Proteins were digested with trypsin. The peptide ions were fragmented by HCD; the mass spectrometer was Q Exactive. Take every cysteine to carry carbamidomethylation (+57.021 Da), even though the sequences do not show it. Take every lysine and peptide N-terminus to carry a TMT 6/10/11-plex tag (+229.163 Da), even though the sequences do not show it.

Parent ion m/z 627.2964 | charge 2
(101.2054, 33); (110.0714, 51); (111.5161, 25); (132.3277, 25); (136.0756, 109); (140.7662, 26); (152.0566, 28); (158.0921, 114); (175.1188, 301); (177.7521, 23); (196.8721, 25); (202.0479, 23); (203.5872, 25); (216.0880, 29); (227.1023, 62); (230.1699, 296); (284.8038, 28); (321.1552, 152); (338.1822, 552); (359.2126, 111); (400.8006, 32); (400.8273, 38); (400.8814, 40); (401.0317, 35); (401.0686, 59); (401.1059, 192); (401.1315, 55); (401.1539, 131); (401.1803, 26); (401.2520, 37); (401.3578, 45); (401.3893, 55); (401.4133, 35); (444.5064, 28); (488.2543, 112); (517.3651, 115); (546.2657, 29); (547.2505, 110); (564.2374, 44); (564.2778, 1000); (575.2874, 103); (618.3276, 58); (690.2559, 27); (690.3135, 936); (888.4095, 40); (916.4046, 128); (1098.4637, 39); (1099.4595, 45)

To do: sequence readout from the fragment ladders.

Precursor at m/z 627.2964 and 2+, hence neutral mass 1252.578 Da.

The y ladder begins at 19.018 (water plus a proton) and is read from the C-terminus:
y1 175.1188: +156.1010 = R
y2 338.1822: +163.0634 = Y
y4 564.2778: +226.0956 = perhaps E + P (order unknown)
Step from the final y ion to the whole peptide (MH+): 689.31 = a gap that this step does not resolve

b fragments, read from the N-terminus, starting with one proton (1.007):
b1 359.2126: +358.2053 = E with the terminal +229.16
b2 488.2543: +129.0417 = E
b3 575.2874: +87.0331 = S
b4 690.3135: +115.0261 = D
b6 916.4046: +226.0911 = perhaps E + P (order unknown)
What is left from the last b ion to MH+ less water: 319.17 = perhaps R + Y (order unknown)

Combined: EESD(226.0911 Da)YR. These steps give only the mass of each gap.

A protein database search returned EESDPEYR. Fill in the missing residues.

226.0911: PE, 226.095 by calculation
Whole peptide: calculated 1252.577 Da, measured 1252.578.

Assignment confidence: very strong
Explained peaks: 564.2778 y4, 690.3135 b4, 338.1822 y2, 175.1188 y1, 230.1699 cleaved tag, 321.1552 y2-NH3, 916.4046 b6, 158.0921 y1-NH3, 488.2543 b2, 359.2126 b1, 547.2505 y4-NH3, 136.0756 immonium Y, 575.2874 b3, 227.1023 int(PE), 888.4095 a6, 546.2657 y4-H2O